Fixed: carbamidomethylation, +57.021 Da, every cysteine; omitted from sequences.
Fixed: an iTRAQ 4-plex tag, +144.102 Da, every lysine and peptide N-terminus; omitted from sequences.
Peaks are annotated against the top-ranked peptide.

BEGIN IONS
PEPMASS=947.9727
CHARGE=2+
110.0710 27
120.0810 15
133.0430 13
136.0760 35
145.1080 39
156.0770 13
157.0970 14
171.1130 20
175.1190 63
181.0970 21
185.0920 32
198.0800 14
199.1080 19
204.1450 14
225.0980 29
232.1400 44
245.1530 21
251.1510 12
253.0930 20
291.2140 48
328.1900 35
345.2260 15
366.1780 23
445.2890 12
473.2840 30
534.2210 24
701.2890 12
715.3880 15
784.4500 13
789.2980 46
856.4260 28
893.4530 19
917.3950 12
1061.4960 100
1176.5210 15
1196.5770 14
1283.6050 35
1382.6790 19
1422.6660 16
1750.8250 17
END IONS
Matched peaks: 120.0810 imm. F, 133.0430 imm. C(cam), 145.1080 intact tag, 204.1450 a1, 232.1400 b1, 291.2140 y1, 345.2260 b2, 445.2890 a3, 473.2840 b3, 856.4260 b6, 1176.5210 y8, 1422.6660 y10
Interpretation: SIQFVDWCPTGFK and a sodium ion in place of a proton (+21.982 Da), position not fixed by the fragments
Certainty: good
Neutral mass: 1893.931 Da

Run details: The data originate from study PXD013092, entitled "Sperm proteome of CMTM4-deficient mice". organism=Mus musculus. Conditions of this sample: material: sperm; itraq mix: Cmtm4 knockout and wild type. The digest was prepared with trypsin. What were the spectra measured on? Q Exactive.